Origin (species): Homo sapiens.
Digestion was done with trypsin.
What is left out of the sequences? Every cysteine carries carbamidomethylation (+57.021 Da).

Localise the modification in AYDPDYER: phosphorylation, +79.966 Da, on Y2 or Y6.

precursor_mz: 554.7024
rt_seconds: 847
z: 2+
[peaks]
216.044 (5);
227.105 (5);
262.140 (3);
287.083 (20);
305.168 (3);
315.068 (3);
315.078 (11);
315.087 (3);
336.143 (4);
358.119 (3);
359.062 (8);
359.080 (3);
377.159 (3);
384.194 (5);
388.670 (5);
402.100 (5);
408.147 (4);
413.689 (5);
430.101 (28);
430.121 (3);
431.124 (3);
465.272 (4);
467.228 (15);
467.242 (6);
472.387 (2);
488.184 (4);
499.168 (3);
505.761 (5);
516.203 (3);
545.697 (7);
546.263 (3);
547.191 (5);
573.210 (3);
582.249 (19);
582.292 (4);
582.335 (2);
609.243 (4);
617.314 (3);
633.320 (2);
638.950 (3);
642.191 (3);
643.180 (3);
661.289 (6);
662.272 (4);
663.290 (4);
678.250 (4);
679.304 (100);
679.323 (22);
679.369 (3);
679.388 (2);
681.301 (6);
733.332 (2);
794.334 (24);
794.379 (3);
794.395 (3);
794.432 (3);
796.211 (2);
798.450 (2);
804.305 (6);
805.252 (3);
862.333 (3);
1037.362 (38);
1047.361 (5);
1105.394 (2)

The site is Y2: AY[Phospho]DPDYER. Ion evidence (b3+ at 430.101, y5+ at 679.304 and y6+ at 794.334) fits Y2, not Y6.

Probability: 99%
Fragment matches: Imm-Y(ph) (216.044), a2+ (287.083), b2+ (315.078), y6-H2O++ (388.670), a3+ (402.100), b3+ (430.101), y3+ (467.228), prec-H2O++ (545.697), y4+ (582.249), b5+ (642.191), y5-H2O+ (661.289), y5-NH3+ (662.272), y5+ (679.304), y6+ (794.334), b6+ (805.252), y7+ (1037.362)